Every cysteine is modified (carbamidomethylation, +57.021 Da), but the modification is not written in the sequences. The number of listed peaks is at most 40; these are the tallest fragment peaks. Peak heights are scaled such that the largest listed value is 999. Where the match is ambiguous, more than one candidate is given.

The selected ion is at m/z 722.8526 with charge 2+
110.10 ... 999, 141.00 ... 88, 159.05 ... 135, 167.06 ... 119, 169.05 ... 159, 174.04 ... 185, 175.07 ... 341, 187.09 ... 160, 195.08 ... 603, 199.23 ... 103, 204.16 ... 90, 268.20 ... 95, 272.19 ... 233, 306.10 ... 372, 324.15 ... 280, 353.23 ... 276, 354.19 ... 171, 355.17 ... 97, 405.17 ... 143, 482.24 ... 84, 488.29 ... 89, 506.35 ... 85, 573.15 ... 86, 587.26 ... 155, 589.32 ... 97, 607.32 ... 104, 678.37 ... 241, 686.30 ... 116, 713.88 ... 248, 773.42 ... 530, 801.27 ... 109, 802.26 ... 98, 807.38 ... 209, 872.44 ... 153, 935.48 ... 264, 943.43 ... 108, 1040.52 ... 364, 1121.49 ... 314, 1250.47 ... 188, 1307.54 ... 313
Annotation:
y1 +R	175.07
y4 +LAF	506.35
y5 +T	607.32
y6 +A	678.37
y7 +E	807.38
y8 +Q	935.48
y9 +W	1121.49
y10 +E	1250.47
y11 +G	1307.54
b2 +HG	195.08
b3 +E	324.15
y4-H2O	488.29
y5-H2O	589.32
b3-H2O	306.10
a2	167.06
a4	482.24
precursor-H2O++	713.88
immonium W	159.05
Putative IDs:
1) HGEWQEATLAFR 99%
Mods: none
Molecular formula: C65H93N19O19
Calculated mass: 1443.6895 Da
Precursor mass error: +0.8 ppm
Precursor neutral mass: 1443.691 Da
Order taken from the database: L9-F11

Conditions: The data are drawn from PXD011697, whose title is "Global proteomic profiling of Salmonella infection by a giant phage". The origin of the sample is Salmonella phage SPN3US. Protease used: trypsin. Data were collected on Orbitrap Fusion Lumos. Fragment m/z values are accurate only to about 0.5.